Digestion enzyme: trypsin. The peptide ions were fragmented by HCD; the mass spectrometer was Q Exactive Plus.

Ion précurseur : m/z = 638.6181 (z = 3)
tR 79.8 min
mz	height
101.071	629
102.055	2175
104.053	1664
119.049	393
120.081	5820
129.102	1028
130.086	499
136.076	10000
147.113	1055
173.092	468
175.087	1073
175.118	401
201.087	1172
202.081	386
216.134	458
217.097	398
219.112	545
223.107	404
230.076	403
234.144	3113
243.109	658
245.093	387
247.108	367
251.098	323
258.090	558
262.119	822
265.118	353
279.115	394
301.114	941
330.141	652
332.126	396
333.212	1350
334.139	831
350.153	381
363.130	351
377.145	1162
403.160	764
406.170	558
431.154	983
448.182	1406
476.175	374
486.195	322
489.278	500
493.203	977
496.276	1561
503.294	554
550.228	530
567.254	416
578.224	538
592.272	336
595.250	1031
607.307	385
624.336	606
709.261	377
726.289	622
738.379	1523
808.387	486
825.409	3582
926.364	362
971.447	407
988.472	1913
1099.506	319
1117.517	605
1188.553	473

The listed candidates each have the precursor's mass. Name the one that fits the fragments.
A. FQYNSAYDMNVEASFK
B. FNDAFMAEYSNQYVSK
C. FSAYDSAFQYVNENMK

B

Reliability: confident
Labelled peaks:
* 101.071 = immonium Q
* 102.055 = immonium E
* 104.053 = immonium M
* 120.081 = immonium F
* 129.102 = y1-H2O+
* 130.086 = y1-NH3+
* 136.076 = immonium Y
* 147.113 = y1+
* 173.092 = internal AE-CO
* 201.087 = internal AE
* 202.081 = internal SN
* 216.134 = y2-H2O+
* 219.112 = internal AF
* 230.076 = internal ND
* 234.144 = y2+
* 243.109 = internal NQ
* 245.093 = b2-NH3+
* 262.119 = b2+
* 279.115 = internal FM
* 301.114 = internal NDA
* 330.141 = internal SNQ
* 332.126 = internal MAE
* 333.212 = y3+
* 334.139 = internal DAF
* 350.153 = internal AFM
* 377.145 = b3+
* 406.170 = internal NQY
* 431.154 = b4-NH3+
* 448.182 = b4+
* 493.203 = internal YSNQ
* 496.276 = y4+
* 567.254 = a5+
* 578.224 = b5-NH3+
* 595.250 = b5+
* 607.307 = y5-NH3+
* 624.336 = y5+
* 709.261 = b6-NH3+
* 726.289 = b6+
* 738.379 = y6+
* 808.387 = y7-NH3+
* 825.409 = y7+
* 926.364 = b8+
* 971.447 = y8-NH3+
* 988.472 = y8+
* 1099.506 = y9-H2O+
* 1117.517 = y9+
* 1188.553 = y10+